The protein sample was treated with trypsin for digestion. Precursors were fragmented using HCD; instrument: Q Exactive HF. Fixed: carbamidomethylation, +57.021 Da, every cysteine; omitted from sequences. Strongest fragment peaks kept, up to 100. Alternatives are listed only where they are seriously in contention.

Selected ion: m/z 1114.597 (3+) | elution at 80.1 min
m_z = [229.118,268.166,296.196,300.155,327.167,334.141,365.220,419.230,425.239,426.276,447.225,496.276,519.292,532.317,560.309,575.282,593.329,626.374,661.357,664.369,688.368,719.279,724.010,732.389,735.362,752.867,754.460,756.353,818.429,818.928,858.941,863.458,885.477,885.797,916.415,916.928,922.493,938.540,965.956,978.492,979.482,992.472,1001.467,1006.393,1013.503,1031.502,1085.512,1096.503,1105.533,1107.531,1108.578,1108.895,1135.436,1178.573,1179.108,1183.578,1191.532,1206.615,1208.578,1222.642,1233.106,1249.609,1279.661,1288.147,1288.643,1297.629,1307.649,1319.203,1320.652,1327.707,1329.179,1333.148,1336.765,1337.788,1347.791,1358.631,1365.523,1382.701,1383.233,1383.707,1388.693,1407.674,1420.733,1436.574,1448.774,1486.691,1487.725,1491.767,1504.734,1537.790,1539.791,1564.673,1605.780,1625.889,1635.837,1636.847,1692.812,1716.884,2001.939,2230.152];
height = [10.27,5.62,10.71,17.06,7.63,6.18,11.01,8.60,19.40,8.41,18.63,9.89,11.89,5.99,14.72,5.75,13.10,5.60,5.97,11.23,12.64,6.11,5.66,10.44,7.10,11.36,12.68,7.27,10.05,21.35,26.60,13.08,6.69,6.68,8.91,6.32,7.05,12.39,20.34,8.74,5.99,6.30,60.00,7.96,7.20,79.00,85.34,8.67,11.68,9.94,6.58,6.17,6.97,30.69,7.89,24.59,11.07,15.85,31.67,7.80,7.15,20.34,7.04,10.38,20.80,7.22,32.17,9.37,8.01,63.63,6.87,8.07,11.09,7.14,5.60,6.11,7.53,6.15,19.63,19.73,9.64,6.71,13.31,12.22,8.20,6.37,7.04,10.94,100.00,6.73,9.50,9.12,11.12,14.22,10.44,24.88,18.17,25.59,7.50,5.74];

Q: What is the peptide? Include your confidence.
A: {"LDAFLQPLSKPLSSQPQAIVTEDKTDISSGR": 0.99}

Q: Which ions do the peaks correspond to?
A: 229.118: b2; 300.155: b3; 334.141: internal-DAF; 419.230: a4; 447.225: b4; 519.292: y5; 532.317: a5; 560.309: b5; 688.368: b6; 735.362: y7; 858.941: y16^2+; 863.458: y8; 978.492: y9; 1107.531: y10; 1108.578: p-H2O^3+; 1179.108: y22^2+; 1208.578: y11; 1222.642: y23^2+; 1307.649: y12; 1319.203: y25-NH3^2+; 1327.707: y25^2+; 1383.233: y26-NH3^2+; 1420.733: y13; 1491.767: y14; 1625.889: b15; 1716.884: y16

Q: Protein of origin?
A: DNA mismatch repair protein Mlh1 (MLH1, P40692), residues 393 to 423.

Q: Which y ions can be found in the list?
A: y5, y7, y8, y9, y10, y11, y12, y13, y14, y16, y22, y23 and y25.

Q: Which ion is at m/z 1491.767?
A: Peak m/z 1491.767 -> y14: the last 14 residues (AIVTEDKTDISSGR), charge 1+.